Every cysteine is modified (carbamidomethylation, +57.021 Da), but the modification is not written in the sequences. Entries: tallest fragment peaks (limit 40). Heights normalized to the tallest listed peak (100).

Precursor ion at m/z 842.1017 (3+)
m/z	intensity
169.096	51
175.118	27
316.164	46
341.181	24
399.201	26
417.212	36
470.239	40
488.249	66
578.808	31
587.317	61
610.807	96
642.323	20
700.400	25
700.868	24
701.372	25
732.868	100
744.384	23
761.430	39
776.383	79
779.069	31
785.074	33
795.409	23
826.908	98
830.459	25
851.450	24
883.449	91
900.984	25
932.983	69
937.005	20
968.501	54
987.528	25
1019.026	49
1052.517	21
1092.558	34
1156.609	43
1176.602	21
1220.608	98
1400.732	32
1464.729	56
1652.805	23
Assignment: ATPAFTAVLTSPFPASGM[Oxidation]PVKFDR
How sure: secure
Modifications: oxidation on M18; Elemental formula: C116H178N28O33S; Calculated monoisotopic mass: 2523.2832 Da; Precursor error: +0.0 ppm; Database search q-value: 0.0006; From protein: Collagen alpha-2(VIII) chain (COL8A2, P25067); Residues: 573-596; Taxon: Homo sapiens; Cleavage: one end was not made by the enzyme
Peak annotations:
- y13(2+), 732.87
- y15(2+), 826.91
- y11, 1220.61
- y11(2+), 610.81
- y16(2+), 883.45
- y14(2+), 776.38
- y17(2+), 932.98
- b5, 488.25
- internal PVKFD, 587.32
- y13, 1464.73
- y18(2+), 968.50
- internal PA, 169.10
- y19(2+), 1019.03
- internal PAF, 316.16
- y11-CH4SO, 1156.61
- b5-H2O, 470.24
- y6, 761.43
- internal TPAF, 417.21
- y20(2+), 1092.56
- y13-CH4SO, 1400.73
- y11-CH4SO(2+), 578.81
- y1, 175.12
- y13-CH4SO(2+)+i, 701.37
- y17-CH4SO(2+), 900.98
- y13-CH4SO(2+), 700.87
- y16-CH4SO(2+), 851.45
- b4, 341.18
- y15, 1652.81
- y14-CH4SO(2+), 744.38
- y9, 1052.52
- y22(2+), 1176.60
- b7-H2O, 642.32

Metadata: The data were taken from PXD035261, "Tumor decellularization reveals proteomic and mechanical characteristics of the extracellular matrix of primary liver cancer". Organism: Homo sapiens. The digesting enzyme was trypsin. Tandem mass spectra were obtained on Orbitrap Fusion Lumos by means of HCD fragmentation.